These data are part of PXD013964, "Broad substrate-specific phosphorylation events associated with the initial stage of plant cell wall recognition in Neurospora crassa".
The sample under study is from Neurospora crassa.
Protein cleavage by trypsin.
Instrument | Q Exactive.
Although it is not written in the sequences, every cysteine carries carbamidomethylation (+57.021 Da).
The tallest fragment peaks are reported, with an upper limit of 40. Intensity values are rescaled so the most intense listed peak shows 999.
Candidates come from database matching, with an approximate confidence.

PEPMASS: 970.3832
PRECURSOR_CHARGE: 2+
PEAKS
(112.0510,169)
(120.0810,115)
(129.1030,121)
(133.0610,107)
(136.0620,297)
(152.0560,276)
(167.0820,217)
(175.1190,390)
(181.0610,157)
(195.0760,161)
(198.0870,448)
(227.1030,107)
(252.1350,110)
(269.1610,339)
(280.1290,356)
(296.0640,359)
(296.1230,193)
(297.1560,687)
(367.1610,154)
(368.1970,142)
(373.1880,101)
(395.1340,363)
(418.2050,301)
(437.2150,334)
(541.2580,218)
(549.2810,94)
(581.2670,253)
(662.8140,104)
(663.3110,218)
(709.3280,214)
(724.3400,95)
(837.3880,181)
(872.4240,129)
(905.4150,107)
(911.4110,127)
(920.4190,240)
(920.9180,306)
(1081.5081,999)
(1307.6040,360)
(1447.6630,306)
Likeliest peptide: S[+79.9663]QVAS[+79.9663]PEPFQQYGGER - 99%
PTMs: phosphorylation on S1 and phosphorylation on S5 | Theoretical neutral mass: 1938.7550 Da | Mass error: -1.6 ppm | Matched intensity: 57% | Cleavages seen: 9 of 15 | Protein match: Uncharacterized protein (NCU07685, Q7S9L7) | Position in protein: 486-501 | Organism: Neurospora crassa | Residues the ladder does not order: S1-Q2, A4-S5, P6-E7, P8-F9, G13-E15
Marked peaks:
ion	m/z
imm F	120.0810
y1	175.1190
b2-H3PO4	198.0870
PE internal	227.1030
b2	296.0640
b3-H3PO4	297.1560
b4-H3PO4	368.1970
PFQ internal	373.1880
b3	395.1340
y4	418.2050
y9++	541.2580
y5	581.2670
y6	709.3280
y13-H3PO4++	724.3400
y7	837.3880
y9	1081.5081
y11	1307.6040
y13-H3PO4	1447.6630